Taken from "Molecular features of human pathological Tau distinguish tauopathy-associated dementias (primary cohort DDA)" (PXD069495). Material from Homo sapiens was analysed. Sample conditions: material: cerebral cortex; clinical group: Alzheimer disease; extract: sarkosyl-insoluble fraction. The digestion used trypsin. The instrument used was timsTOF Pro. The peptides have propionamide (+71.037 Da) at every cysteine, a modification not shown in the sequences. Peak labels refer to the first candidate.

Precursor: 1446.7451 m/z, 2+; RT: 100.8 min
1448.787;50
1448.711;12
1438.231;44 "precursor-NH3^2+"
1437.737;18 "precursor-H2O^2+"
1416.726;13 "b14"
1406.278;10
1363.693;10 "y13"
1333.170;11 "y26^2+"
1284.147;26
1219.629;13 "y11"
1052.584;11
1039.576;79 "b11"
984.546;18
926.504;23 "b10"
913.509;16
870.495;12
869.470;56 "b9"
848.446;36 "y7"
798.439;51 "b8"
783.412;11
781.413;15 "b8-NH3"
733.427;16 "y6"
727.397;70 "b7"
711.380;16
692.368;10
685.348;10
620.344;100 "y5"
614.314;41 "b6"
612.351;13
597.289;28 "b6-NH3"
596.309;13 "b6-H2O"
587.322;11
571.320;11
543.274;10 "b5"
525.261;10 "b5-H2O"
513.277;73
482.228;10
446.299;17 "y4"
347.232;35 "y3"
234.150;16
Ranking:
  NLVSEAIAAGIFN[Deamidated]DLGSGSNIDLCVISK [60%]
  NLVSEAIAAGIFNDLGSGSNIDLCVISK as its M+1 isotope [35%]
From protein: Proteasome subunit beta type-7 (PSMB7, Q99436)
Position in protein: 196-223
Precursor neutral mass: 2891.476 Da